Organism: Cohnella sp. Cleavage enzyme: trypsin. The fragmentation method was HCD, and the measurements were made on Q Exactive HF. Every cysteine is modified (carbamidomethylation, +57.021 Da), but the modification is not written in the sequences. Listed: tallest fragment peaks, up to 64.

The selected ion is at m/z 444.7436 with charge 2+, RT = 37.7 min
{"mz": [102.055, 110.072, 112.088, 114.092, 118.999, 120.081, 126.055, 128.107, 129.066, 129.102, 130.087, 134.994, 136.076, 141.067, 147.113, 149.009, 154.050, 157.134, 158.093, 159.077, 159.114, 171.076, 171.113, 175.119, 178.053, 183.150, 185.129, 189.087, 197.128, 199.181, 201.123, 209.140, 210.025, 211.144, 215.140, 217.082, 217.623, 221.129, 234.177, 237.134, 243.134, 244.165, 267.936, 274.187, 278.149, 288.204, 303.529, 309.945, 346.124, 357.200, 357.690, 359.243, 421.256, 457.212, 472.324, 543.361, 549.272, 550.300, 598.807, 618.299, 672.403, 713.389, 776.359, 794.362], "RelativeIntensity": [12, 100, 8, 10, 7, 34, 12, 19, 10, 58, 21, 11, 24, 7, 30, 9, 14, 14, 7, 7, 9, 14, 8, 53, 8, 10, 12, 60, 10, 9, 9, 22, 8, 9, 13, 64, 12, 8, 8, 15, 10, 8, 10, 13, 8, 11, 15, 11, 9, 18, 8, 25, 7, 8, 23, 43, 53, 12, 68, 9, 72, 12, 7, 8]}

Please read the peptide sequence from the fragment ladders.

The precursor appears at m/z 444.7436 with charge 2+; its neutral mass is 887.473 Da.

y ions: C-terminus first, starting mass water plus a proton (19.018):
y1 175.119: +156.101 = R
y2 288.204: +113.085 = L/I
y3 359.243: +71.039 = A
y4 472.324: +113.081 = L/I
y5 543.361: +71.037 = A
y6 672.403: +129.042 = E
End of the y ladder to MH+: 216.08 = a gap consistent with D + T, or E + S

In the b series, reading runs from the N-terminus and begins at a proton (1.007):
b2 217.082: +216.075 = a gap consistent with D + T, or E + S
b3 346.124: +129.042 = E

Putting the steps together: <216.075>EALALR. This is not a full sequence. Each L may be isoleucine.

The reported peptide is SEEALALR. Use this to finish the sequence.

SE accounts for the 216.075 gap (calc. 216.075).
Whole peptide: calculated 887.471 Da, measured 887.473.

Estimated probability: 0.99
Identified fragments: y1 (175.119); y2 (288.204); y3 (359.243); y4 (472.324); y5 (543.361); y6 (672.403); b2 (217.082); b3 (346.124); y1-17 (158.093); a2 (189.087); imm E (102.055); imm R-17 (112.088)